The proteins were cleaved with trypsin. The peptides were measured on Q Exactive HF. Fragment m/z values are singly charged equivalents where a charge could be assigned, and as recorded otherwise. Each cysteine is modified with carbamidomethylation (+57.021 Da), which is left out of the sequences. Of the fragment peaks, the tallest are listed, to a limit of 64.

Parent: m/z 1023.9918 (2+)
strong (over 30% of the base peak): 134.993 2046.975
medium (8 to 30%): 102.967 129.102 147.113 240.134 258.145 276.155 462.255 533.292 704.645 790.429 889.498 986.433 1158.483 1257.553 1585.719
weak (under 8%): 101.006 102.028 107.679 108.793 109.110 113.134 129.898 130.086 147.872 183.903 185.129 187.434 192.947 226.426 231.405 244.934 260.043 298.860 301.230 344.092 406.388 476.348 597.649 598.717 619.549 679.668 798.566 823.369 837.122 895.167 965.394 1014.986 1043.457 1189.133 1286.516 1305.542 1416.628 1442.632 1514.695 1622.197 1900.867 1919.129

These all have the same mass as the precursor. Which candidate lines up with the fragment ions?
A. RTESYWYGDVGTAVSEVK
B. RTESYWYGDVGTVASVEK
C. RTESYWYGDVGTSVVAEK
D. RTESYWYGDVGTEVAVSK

(B)
Matched b and y ions: 11 for A, 14 for B, 10 for C and 9 for D.

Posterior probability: 0.99
Matched peaks:
  129.10 y1-18
  130.09 y1-17
  147.11 y1
  258.15 y2-18
  276.16 y2
  462.26 y4
  533.29 y5
  790.43 y8
  823.37 b6
  889.50 y9
  986.43 b7
  1014.99 precursor-18(2+)
  1043.46 b8
  1158.48 b9
  1257.55 b10
  1514.70 b13
  1585.72 b14
  1900.87 b17
  2046.98 precursor